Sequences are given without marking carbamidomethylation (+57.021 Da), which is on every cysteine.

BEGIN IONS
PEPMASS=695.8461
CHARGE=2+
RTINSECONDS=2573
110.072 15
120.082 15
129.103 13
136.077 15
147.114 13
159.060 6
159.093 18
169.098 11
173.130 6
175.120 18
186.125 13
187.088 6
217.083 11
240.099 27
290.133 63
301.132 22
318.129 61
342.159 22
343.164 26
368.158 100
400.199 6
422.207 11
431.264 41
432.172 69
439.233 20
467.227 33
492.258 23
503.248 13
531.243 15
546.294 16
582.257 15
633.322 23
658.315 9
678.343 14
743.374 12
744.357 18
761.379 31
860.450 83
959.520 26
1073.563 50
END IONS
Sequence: MWNVVQSN[+0.9840]NGIK
Estimated confidence: highly likely, 85%
Not ruled out: MWNVVQSNN[+0.9840]GIK, less likely, 15%
Modifications: deamidation on N8
Calculated mass: 1389.6711 Da
Mass error: +4.7 ppm
Organism: Homo sapiens
Observed mass: 1389.678 Da
Peak identities, taking the likeliest candidate:
mz,ion
129.103,y1-H2O+
147.114,y1+
159.093,imm(W)
290.133,a2+
301.132,int. WN
318.129,b2+
400.199,int. WNV
431.264,y4+
432.172,b3+
503.248,a4+
531.243,b4+
546.294,y5+
633.322,y6+
743.374,y7-H2O+
744.357,y7-NH3+
761.379,y7+
860.450,y8+
959.520,y9+
1073.563,y10+

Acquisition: The sample analysed here came from Homo sapiens. The digest was prepared with trypsin. Tandem mass spectra were obtained by HCD.